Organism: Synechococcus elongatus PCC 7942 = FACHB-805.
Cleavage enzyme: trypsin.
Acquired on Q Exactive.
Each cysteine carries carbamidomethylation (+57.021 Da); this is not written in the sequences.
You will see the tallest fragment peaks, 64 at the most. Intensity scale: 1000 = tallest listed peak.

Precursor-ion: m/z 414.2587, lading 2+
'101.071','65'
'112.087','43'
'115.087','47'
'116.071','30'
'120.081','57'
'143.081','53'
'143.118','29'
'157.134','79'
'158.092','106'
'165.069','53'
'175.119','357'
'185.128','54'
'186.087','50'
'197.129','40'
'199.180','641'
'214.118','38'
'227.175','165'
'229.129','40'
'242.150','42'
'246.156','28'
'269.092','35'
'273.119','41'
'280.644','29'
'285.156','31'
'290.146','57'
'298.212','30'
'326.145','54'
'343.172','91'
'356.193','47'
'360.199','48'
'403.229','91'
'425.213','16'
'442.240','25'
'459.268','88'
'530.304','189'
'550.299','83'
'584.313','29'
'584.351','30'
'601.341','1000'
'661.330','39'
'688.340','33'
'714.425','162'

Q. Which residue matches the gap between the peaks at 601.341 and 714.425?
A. Observed 113.084, residue mass 113.084, matched to leucine or isoleucine (L/I).

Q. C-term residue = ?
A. The residue is arginine (R).

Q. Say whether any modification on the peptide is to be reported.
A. No modification to report.

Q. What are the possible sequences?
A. LLAGQAVR, 0.95

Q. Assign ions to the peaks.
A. 175.119 [y1]; 530.304 [y5]; 601.341 [y6]; 714.425 [y7]; 227.175 [b2]; 298.212 [b3]; 158.092 [y1-17]; 584.313 [y6-17]; 199.180 [a2]; 157.134 [int LA-28]; 185.128 [int LA]; 186.087 [int GQ]; 242.150 [int LAG]; 356.193 [int GQAV]; 101.071 [immonium Q]; 112.087 [immonium R-17]

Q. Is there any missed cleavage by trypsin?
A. The peptide contains none.

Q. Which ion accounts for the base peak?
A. At m/z 601.341 the ion is y6, which denotes the last 6 residues (AGQAVR), charge 1+.

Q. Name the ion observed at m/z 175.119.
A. The peak at m/z 175.119 belongs to y1, i.e. the last residue (R), charge 1+.